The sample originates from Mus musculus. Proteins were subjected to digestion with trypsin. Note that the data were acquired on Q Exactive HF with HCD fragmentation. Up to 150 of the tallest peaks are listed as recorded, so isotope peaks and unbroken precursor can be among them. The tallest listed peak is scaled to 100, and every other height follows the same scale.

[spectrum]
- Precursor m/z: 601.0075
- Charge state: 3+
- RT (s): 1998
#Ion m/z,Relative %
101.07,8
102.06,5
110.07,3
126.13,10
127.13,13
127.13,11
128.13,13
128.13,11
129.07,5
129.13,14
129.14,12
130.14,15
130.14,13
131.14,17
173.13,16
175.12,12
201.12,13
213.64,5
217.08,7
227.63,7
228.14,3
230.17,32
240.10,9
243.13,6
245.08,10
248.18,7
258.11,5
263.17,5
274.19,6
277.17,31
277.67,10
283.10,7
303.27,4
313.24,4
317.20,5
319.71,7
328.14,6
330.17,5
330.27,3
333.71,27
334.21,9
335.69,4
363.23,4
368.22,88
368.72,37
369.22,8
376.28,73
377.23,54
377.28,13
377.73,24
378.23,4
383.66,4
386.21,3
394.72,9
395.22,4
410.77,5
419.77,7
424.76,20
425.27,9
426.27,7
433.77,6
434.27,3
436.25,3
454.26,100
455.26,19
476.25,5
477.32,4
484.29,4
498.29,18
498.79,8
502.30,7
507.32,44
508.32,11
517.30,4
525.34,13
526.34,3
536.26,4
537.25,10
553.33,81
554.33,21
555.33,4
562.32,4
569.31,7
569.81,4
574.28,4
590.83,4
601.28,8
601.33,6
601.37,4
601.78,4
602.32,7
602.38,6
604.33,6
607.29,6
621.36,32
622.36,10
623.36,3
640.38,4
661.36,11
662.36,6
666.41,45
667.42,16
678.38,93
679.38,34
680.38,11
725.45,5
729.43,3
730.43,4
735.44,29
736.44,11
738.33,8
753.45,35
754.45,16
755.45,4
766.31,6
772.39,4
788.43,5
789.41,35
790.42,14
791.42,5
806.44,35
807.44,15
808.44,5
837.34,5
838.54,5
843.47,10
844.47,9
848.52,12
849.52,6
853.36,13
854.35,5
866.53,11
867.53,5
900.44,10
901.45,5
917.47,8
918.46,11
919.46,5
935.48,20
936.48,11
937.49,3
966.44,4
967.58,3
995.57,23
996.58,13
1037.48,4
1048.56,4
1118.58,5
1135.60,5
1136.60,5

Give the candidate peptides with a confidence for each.
[TMT6plex]-SHVLSLEQGNMK[TMT6plex] - firm

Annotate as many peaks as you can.
454.26 b2, 678.38 y4, 368.22 b5-H2O++, 553.33 b3, 376.28 y1, 377.23 b5++, 666.41 b4, 507.32 y2, 368.72 b5-H2O++ 13C, 806.44 y5, 753.45 b5, 789.41 y5-NH3, 679.38 y4 13C, 621.36 y3, 230.17 intact tag, 277.17 b3++, 735.44 b5-H2O, 333.71 b4++, 377.73 b5++ 13C, 995.57 b7, 554.33 b3 13C, 935.48 y6, 424.76 b6-H2O++, 455.26 b2 13C, 498.29 b7++, 131.14 reporter ion, 754.45 b5 13C, 173.13 internal-LS-CO, 667.42 b4 13C, 807.44 y5 13C, 130.14 reporter ion, 790.42 y5-NH3 13C, 129.13 reporter ion, 130.14 reporter ion, 525.34 a3, 377.28 y1 13C, 127.13 reporter ion, 996.58 b7 13C, 128.13 reporter ion, 201.12 internal-LS, 129.14 reporter ion, 848.52 b6-H2O, 866.53 b6, 128.13 reporter ion, 661.36 y4-NH3, 127.13 reporter ion, 680.38 y4 13C2, 736.44 b5-H2O 13C, 918.46 y6-NH3, 508.32 y2 13C, 936.48 y6 13C, 622.36 y3 13C, 277.67 b3++ 13C, 126.13 reporter ion, 240.10 internal-EQ-H2O, 425.27 b6-H2O++ 13C, 334.21 b4++ 13C, 101.07 imm. Q, 917.47 y6-H2O, 369.22 b5-H2O++ 13C2, 498.79 b7++ 13C, 227.63 b2++, 433.77 b6++, 243.13 internal-LE, 604.33 y3-NH3, 849.52 b6-H2O 13C, 662.36 y4-NH3 13C, 919.46 y6-NH3 13C, 258.11 internal-EQ, 317.20 b1, 838.54 a6, 102.06 imm. E, 867.53 b6 13C, 1135.60 y8, 791.42 y5-NH3 13C2, 1118.58 y8-NH3, 330.17 internal-SLE, 808.44 y5 13C2, 1136.60 y8 13C, 725.45 a5, 590.83 b9++, 378.23 b5++ 13C2, 562.32 b8++, 755.45 b5 13C2, 555.33 b3 13C2, 1048.56 y7, 110.07 imm. H, 436.25 b2-H2O, 967.58 a7, 937.49 y6 13C2, 228.14 b2++ 13C, 526.34 a3 13C, 623.36 y3 13C2, 434.27 b6++ 13C